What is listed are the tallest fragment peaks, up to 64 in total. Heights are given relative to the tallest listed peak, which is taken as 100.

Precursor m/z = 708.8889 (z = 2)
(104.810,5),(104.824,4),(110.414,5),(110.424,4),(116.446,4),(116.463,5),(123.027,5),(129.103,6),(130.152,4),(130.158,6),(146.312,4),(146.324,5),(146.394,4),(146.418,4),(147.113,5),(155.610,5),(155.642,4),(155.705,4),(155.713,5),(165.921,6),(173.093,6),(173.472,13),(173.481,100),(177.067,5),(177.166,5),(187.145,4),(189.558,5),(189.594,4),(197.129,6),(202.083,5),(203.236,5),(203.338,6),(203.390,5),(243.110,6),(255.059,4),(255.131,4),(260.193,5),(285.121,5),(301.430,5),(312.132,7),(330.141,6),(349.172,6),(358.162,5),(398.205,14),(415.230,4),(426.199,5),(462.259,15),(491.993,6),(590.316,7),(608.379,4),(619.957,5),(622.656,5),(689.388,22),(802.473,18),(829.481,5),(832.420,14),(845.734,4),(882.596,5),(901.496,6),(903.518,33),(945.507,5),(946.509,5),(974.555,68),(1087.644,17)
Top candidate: AGNSLATIVQLSDK - almost certain, 99%
Mods: none
Monoisotopic mass: 1415.7620 Da
Precursor mass error: +0.9 ppm
Intensity explained: 37%
Bonds covered: 10 of 13
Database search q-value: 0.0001
From protein: Methyl-accepting chemotaxis protein (DVU_1857, Q72AY3)
Taxon: Nitratidesulfovibrio vulgaris
Neutral mass: 1415.763 Da
Residues whose order the peaks leave open: A1-N3, S12-D13
Fragment assignments: {"y1 +K": 147.113, "y3 +SD": 349.172, "y4 +L": 462.259, "y5 +Q": 590.316, "y6 +V": 689.388, "y7 +I": 802.473, "y8 +T": 903.518, "y9 +A": 974.555, "y10 +L": 1087.644, "b3 +AGN": 243.110, "b4 +S": 330.141, "y1-H2O": 129.103, "b4-H2O": 312.132, "b5-NH3": 426.199}

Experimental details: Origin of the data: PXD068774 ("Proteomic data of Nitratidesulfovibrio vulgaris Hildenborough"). Sample organism: Nitratidesulfovibrio vulgaris str. Hildenborough. Conditions of this sample: strain: Hildenborough DSM 644; material: whole cell pellet; treatment: no sulfamethoxazole; dose: 0 µM; medium: hydrogen, acetate, sulfate; time: day 31, late stationary phase; extract: tryptic digest of crude extract. The peptides result from digestion with trypsin. Spectra from Orbitrap Fusion, fragmentation method HCD.